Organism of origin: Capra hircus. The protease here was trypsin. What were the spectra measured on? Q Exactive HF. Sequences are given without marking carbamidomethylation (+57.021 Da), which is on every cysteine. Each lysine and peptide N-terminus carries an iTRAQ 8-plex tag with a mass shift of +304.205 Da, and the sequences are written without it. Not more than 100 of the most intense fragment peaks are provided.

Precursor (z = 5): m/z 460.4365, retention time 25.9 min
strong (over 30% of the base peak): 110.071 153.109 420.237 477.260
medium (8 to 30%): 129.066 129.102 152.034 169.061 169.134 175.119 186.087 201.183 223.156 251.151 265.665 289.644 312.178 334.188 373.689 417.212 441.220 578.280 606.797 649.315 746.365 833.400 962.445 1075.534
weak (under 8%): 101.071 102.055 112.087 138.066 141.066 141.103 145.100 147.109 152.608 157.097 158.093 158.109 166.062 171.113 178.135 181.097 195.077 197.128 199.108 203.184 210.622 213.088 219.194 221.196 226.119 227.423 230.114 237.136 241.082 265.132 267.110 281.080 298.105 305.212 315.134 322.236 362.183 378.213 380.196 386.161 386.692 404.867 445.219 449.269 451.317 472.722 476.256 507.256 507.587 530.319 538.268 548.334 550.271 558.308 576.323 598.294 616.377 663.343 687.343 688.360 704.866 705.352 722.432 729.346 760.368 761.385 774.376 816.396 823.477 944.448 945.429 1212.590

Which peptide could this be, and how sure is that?
1. DGVGQEPVHLESPAHEHR - 0.99

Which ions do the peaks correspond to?
Q immonium at 101.071; E immonium at 102.055; H immonium at 110.071; R-NH3 immonium at 112.087; int(GV-CO) at 129.102; int(GV) at 157.097; y1-NH3 at 158.093; int(PV-CO) at 169.134; y1 at 175.119; int(GQ) at 186.087; int(PV) at 197.128; int(HL-CO) at 223.156; int(VH) at 237.136; int(HL) at 251.151; int(HE) at 267.110; y4^2+ at 289.644; cleaved tag at 305.212; y2 at 312.178; int(PVH) at 334.188; int(HLE-H2O) at 362.183; y6^2+ at 373.689; int(HLE) at 380.196; y10^3+ at 404.867; b1 at 420.237; y3 at 441.220; a2 at 449.269; y8-H2O^2+ at 472.722; b2 at 477.260; y9^2+ at 538.268; a3 at 548.334; b3 at 576.323; y4 at 578.280; y10^2+ at 606.797; y5 at 649.315; int(PVHLES) at 663.343; y12^2+ at 704.866; y6-NH3 at 729.346; y6 at 746.365; y13-H2O^2+ at 760.368; y7 at 833.400; y8-NH3 at 945.429; y8 at 962.445; y9 at 1075.534; y10 at 1212.590

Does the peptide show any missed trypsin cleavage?
Count: 0.

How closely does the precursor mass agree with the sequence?
Error in ppm: +0.2 (calculated m/z 460.4364).